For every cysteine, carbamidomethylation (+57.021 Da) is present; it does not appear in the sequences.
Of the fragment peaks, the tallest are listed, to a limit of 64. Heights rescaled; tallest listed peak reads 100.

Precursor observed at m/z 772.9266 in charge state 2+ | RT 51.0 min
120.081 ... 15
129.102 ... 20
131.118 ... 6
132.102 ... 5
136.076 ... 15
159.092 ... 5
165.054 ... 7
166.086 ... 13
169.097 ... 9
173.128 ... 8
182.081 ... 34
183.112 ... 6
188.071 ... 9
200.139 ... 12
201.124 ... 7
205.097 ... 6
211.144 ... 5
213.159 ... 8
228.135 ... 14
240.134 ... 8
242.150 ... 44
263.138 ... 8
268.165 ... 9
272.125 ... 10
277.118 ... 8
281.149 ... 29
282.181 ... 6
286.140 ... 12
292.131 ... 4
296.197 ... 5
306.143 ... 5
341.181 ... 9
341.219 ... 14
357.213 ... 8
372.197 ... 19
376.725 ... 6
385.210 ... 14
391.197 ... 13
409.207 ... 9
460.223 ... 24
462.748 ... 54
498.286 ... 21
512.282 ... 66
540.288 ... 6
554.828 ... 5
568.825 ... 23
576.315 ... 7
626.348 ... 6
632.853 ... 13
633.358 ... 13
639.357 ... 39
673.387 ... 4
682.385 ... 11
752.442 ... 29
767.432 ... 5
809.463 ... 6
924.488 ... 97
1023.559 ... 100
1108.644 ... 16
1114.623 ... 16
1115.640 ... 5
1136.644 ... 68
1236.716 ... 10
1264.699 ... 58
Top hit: SQRPAVIGDVLQVY (almost certain, 99%)
Modified residues: none
Calculated monoisotopic mass: 1543.8358 Da
Precursor error: +1.8 ppm
Intensity explained: 77%
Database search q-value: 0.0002
Protein match: ATP-dependent RNA helicase DDX50 (DDX50, Q9BQ39)
Protein positions: 372-385
Organism: Homo sapiens
Stretches of unproven order: S1-R3, P4-A5
Annotated peaks: 136.076 is imm(Y), 169.097 is int PA, 182.081 is y1, 200.139 is int QV-CO, 213.159 is int VI, 228.135 is int QV, 242.150 is int LQ, 263.138 is y2-H2O, 268.165 is int PAV, 272.125 is int GDV, 281.149 is y2, 286.140 is int IGD, 341.219 is int VLQ, 372.197 is b3, 376.725 is b7++, 385.210 is int VIGD, 391.197 is y3-H2O, 409.207 is y3, 462.748 is b9++, 512.282 is b10++, 540.288 is b5, 568.825 is b11++, 632.853 is b12++, 633.358 is b12++ 13C, 639.357 is b6, 673.387 is b13-H2O++, 682.385 is b13++, 752.442 is b7, 809.463 is b8, 924.488 is b9, 1023.559 is b10, 1108.644 is a11, 1136.644 is b11, 1264.699 is b12

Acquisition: Sample species: Homo sapiens. Anti-HA immunoprecipitation from HEK 293T cells; S-trap digestion with chymotrypsin, reduction and alkylation, Oasis HLB cleanup; nanoAcquity nanoLC on Q Exactive Plus, DDA Top10; Proteome Discoverer search for arginine methylation. The protease used was chymotrypsin. Fragmentation | HCD.